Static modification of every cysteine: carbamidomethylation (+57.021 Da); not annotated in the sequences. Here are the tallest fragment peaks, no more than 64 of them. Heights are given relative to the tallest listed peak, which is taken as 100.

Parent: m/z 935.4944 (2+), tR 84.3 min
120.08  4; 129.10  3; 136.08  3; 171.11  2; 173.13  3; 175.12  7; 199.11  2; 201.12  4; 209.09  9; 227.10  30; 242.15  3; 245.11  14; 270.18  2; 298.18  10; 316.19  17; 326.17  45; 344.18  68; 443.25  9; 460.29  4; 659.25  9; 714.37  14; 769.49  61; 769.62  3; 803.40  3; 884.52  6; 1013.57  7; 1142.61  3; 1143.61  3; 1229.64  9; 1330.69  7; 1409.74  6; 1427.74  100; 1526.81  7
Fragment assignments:
175.12 y1
460.29 y4
769.49 y7
884.52 y8
1013.57 y9
1142.61 y10
1229.64 y11
1330.69 y12
1427.74 y13
714.37 y13^2+
1526.81 y14
245.11 b2
344.18 b3
443.25 b4
1409.74 y13-H2O
227.10 b2-H2O
326.17 b3-H2O
316.19 a3
171.11 int PT-CO
173.13 int TV-CO
199.11 int PT
201.12 int TV
298.18 int VPT
659.25 int PTSEED
1143.61 y10 M+1
Putative IDs:
1) [Acetyl]-TTVVPTSEEDPVLSVVR - high, 99%
Modified residues: acetylation on the N-terminus; Molecular formula: C81H136N20O30; Monoisotopic mass: 1868.9731 Da; Precursor error: +0.6 ppm; Taxon: Solanum lycopersicum; Neutral mass: 1868.974 Da

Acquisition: Biological source: Solanum lycopersicum. Experimental condition: strain: Micro-Tom; material: stamens from 10 mm floral buds. Proteolytic enzyme: trypsin. The instrument in this experiment was Q Exactive.